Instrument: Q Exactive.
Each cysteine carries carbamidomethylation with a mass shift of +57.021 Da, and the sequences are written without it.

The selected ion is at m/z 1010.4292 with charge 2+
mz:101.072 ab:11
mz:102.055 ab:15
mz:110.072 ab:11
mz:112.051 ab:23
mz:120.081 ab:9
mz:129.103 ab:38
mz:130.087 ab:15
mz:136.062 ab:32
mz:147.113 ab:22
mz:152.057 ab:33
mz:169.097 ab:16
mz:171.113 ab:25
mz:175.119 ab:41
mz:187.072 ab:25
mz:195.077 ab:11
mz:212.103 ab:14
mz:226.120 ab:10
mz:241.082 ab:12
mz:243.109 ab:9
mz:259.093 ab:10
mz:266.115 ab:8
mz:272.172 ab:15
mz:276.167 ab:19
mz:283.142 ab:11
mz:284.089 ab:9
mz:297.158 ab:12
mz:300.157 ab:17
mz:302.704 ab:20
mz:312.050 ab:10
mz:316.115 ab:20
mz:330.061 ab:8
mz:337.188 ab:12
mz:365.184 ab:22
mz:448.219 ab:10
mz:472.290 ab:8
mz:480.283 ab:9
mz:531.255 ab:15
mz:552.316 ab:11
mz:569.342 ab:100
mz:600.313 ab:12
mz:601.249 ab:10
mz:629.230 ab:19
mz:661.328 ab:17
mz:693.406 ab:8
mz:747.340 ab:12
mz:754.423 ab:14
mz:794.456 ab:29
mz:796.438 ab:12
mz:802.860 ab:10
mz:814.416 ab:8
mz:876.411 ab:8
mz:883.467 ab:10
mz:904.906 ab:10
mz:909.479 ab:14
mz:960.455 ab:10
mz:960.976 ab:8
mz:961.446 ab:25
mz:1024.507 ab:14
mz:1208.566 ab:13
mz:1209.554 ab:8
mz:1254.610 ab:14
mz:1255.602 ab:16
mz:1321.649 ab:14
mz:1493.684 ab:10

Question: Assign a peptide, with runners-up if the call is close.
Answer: IGEEGDIS[Phospho]DDDTGRYGIK [99%]

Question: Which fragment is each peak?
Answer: 102.055 -> imm. E | 129.103 -> y1-H2O | 130.087 -> y1-NH3 | 147.113 -> y1 | 171.113 -> b2 | 300.157 -> b3 | 316.115 -> GEE internal | 480.283 -> y4 | 601.249 -> b6 | 661.328 -> y12-H3PO4 2+ | 693.406 -> y6 | 794.456 -> y7 | 904.906 -> y17-H3PO4 2+ | 909.479 -> y8 | 961.446 -> prec-H3PO4 2+ | 1024.507 -> y9 | 1208.566 -> y11-H3PO4 | 1209.554 -> y11-H3PO4 M+1 | 1321.649 -> y12-H3PO4 | 1493.684 -> y14-H3PO4